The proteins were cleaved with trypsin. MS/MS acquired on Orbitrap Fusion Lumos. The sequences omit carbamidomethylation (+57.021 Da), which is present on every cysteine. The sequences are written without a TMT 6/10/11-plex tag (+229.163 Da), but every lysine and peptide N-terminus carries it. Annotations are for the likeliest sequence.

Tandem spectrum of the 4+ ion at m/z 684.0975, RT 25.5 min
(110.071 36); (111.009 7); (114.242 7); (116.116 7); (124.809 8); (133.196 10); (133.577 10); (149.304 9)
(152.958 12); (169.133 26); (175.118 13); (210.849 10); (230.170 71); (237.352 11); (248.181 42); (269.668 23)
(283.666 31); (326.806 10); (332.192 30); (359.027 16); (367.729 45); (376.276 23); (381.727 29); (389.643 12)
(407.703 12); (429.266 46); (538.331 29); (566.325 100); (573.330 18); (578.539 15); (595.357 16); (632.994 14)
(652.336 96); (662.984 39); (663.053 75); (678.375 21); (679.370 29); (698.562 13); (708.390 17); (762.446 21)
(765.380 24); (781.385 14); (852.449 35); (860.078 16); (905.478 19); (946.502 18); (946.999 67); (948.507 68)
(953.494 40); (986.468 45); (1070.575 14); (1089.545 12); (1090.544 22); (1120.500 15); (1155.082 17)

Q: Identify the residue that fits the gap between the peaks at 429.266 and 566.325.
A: The gap comes to 137.059. The residue that fits is histidine (H), residue mass 137.059.

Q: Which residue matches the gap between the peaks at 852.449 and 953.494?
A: Peak-to-peak difference 101.045; matches threonine (T), residue mass 101.048.

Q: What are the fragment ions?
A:
376.276 y1 +K
708.390 y4 +ACT
852.449 y6 +GS
953.494 y7 +T
1090.544 y8 +H
765.380 y12++
986.468 y16++
429.266 b2 +AQ
566.325 b3 +H
283.666 b3++
332.192 b4++ +P
762.446 b5 +V
381.727 b5++
538.331 a3
110.071 imm. H
230.170 whole tag

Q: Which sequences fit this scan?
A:
1. AQHPVPEDTPDNIHTGSACTK, probability 99%